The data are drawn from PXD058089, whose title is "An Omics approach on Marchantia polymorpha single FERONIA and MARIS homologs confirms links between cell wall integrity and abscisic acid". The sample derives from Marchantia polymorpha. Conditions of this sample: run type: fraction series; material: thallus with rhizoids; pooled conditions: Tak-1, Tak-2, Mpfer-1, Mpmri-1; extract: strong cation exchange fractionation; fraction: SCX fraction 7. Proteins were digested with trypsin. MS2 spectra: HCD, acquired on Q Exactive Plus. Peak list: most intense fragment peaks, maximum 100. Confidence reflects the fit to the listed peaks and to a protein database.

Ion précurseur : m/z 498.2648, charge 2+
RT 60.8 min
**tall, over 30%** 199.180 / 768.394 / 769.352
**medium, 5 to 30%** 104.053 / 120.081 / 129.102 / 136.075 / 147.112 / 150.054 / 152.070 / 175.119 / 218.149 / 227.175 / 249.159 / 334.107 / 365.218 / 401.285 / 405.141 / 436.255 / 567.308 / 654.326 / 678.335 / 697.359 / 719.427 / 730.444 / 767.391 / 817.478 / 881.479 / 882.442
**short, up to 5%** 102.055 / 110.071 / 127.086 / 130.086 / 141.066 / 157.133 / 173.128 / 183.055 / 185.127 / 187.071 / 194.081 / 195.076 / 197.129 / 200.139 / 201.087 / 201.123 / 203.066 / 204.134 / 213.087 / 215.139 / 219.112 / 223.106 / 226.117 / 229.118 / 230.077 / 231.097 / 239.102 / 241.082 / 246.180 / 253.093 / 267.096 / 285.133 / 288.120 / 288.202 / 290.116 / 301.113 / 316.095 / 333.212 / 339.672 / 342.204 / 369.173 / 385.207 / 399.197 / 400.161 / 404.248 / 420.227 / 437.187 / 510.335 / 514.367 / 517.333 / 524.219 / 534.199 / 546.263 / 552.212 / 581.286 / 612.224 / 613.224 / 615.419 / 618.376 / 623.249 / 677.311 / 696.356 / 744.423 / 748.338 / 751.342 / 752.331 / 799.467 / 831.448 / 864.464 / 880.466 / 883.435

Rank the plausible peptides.
1) IIDSMAFAK (very high, 99%)

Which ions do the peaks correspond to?
immonium M	104.053
immonium F	120.081
y1-H2O	129.102
y1-NH3	130.086
y1	147.112
a2	199.180
y2-H2O	200.139
y2-NH3	201.123
internal-DS	203.066
y2	218.149
internal-AF	219.112
b2	227.175
internal-ID	229.118
internal-SMA	290.116
internal-DSM-H2O	316.095
internal-DSM	334.107
b3	342.204
y3	365.218
internal-DSMA	405.141
y4	436.255
internal-SMAF	437.187
y6	654.326
y7-H2O	751.342
y7-NH3	752.331
y7	769.352
y8	882.442

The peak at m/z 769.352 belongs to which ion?
m/z 769.352 is y7: the last 7 residues (DSMAFAK), charge 1+.